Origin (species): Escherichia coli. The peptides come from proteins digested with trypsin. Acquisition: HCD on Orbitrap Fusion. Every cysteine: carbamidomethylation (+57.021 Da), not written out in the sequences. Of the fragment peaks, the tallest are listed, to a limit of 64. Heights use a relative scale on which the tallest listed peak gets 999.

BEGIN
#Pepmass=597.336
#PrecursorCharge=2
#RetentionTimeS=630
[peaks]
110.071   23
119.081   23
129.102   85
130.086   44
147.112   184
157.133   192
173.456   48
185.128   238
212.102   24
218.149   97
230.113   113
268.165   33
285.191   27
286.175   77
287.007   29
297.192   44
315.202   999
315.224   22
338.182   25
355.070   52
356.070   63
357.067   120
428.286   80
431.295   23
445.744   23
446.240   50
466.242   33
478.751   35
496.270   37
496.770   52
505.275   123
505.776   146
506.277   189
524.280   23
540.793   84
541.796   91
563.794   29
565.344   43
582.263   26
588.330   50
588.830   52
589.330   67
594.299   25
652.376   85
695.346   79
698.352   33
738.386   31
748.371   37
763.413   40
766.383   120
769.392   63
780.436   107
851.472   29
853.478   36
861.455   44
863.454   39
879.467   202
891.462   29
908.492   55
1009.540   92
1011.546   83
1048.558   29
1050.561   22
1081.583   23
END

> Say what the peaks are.
147.112,y1 +K
218.149,y2 +A
315.202,y3 +P
428.286,y4 +I
565.344,y5 +H
652.376,y6 +S
780.436,y7 +Q
908.492,y8 +Q
1009.540,y9 +T
505.275,y9++
540.793,y10++ +A
185.128,b2 +LA
286.175,b3 +T
766.383,b7
879.467,b8 +I
524.280,b10++ +PA
129.102,y1-H2O
130.086,y1-NH3
297.192,y3-H2O
763.413,y7-NH3
891.462,y8-NH3
445.744,y8-H2O++
446.240,y8-NH3++
496.270,y9-H2O++
268.165,b3-H2O
748.371,b7-H2O
861.455,b8-H2O
157.133,a2
738.386,a7
851.472,a8
588.330,parent-H2O++
212.102,internal TQ-H2O
230.113,internal TQ
338.182,internal SHI
466.242,internal QSHI
110.071,Imm-H
505.776,y9++ M+1
588.830,parent-H2O++ M+1
589.330,parent-H2O++ M+2

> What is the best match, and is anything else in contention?
LATQQSHIPAK (prob. 0.99)

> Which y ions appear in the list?
y1, y2, y3, y4, y5, y6, y7, y8, y9 and y10.

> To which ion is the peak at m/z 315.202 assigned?
The peak at m/z 315.202 belongs to y3, i.e. the last 3 residues (PAK), charge 1+.

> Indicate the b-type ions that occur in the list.
b2, b3, b7, b8 and b10.

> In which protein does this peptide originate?
Integration host factor subunit beta (ihfB, P0A6Y3), residues 10 to 20.